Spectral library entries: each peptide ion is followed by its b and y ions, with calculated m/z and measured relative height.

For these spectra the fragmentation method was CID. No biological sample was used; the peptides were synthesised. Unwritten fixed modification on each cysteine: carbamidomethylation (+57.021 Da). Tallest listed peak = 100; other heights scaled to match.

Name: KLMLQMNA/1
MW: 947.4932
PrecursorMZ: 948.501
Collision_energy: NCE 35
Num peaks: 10
335.14 4 y3
373.23 22 b3
463.20 6 y4
486.31 26 b4
576.28 11 y5
614.37 35 b5
707.32 10 y6
745.41 100 b6
820.41 13 y7
859.45 93 b7

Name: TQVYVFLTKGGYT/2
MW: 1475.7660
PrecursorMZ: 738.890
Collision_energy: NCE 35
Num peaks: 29
230.11 9 b2
283.13 6 y2
329.18 11 b3
340.15 1 y3
370.20 1 y7^2+
397.17 5 y4
443.74 1 y8^2+
492.25 13 b4
493.27 2 y9^2+
525.27 46 y5
569.32 1 b10^2+
591.31 31 b5
597.83 12 b11^2+
624.34 3 y11^2+
626.31 43 y6
679.36 100 b12^2+
688.37 2 y12^2+
739.40 1 y7
851.47 29 b7
886.47 63 y8
952.51 28 b8
985.54 25 y9
1080.61 23 b9
1137.63 4 b10
1148.60 30 y10
1194.65 32 b11
1247.67 22 y11
1357.72 6 b12
1375.73 1 y12

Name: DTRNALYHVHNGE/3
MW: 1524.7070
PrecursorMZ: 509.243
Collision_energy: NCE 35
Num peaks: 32
148.06 8 y1
187.10 7 b3^2+
205.08 9 y2
217.08 3 b2
244.12 15 b4^2+
278.13 2 y5^2+
279.64 10 b5^2+
319.12 12 y3
336.18 6 b6^2+
346.66 17 y6^2+
373.18 4 b3
417.71 13 b7^2+
428.19 17 y7^2+
456.18 26 y4
486.24 68 b8^2+
487.23 23 b4
520.25 4 y9^2+
535.77 24 b9^2+
555.25 35 y5
558.26 32 b5
577.27 4 y10^2+
604.30 61 b10^2+
655.32 4 y11^2+
661.32 31 b11^2+
671.35 52 b6
689.83 100 b12^2+
692.31 41 y6
834.41 35 b7
855.37 20 y7
968.46 1 y8
971.47 2 b8
1070.54 11 b9